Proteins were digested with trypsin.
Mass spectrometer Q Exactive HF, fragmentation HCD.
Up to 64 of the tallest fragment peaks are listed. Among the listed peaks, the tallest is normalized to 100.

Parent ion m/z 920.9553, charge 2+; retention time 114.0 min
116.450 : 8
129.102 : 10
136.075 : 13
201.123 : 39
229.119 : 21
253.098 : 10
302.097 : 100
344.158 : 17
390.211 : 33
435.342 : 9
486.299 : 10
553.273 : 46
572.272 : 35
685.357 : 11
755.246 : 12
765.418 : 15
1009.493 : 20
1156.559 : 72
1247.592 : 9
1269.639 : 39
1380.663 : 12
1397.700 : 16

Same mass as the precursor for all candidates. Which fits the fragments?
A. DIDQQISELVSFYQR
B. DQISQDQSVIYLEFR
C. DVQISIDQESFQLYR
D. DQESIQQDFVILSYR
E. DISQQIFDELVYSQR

It is E, DISQQIFDELVYSQR. The matched b and y ions number 2 for A, 3 for B, 0 for C, 0 for D and 10 for E.

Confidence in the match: 99%
Peaks accounted for: y9 at 1156.559, y4 at 553.273, y10 at 1269.639, a2 at 201.123, b5 at 572.272, y3 at 390.211, b2 at 229.119, y8 at 1009.493, int SQQ at 344.158, y11 at 1397.700, y6 at 765.418, Y immonium at 136.075, y11-17 at 1380.663, b6 at 685.357